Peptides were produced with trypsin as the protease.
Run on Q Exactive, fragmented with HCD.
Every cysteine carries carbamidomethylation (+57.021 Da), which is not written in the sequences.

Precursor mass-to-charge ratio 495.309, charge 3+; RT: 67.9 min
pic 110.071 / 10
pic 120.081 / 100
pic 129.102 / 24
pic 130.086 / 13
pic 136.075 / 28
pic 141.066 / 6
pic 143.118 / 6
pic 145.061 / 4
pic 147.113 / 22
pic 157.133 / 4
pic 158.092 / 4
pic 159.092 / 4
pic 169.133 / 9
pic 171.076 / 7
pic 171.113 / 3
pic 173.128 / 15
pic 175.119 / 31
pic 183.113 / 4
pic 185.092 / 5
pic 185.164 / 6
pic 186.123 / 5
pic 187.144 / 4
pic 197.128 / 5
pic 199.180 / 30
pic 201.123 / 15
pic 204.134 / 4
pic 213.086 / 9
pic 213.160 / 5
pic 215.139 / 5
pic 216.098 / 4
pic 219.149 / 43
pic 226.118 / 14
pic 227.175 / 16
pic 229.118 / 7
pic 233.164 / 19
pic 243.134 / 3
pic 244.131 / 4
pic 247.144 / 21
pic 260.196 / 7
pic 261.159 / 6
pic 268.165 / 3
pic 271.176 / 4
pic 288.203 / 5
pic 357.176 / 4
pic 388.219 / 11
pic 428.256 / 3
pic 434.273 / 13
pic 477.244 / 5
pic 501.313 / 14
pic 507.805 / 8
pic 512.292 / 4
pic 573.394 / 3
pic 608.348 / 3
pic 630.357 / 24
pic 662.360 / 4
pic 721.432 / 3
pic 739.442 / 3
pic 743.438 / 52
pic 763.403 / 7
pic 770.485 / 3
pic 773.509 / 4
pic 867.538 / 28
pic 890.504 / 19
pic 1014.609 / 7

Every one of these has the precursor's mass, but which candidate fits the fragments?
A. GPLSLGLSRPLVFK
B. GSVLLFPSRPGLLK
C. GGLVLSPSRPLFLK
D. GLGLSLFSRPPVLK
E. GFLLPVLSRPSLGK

Answer: B
How many b and y ions does each candidate match? 3 for A, 10 for B, 4 for C, 4 for D and 3 for E.

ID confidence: highly likely
Labelled peaks: immonium F at 120.081, y_1-H2O at 129.102, y_1-NH3 at 130.086, b_2 at 145.061, y_1 at 147.113, y_3^2 at 187.144, b_3-H2O at 226.118, b_3 at 244.131, y_2 at 260.196, int(PGL) at 268.165, y_8^2 at 434.273, y_9^2 at 507.805, int(PSRPGL) at 608.348, y_7 at 770.485, y_8 at 867.538, y_9 at 1014.609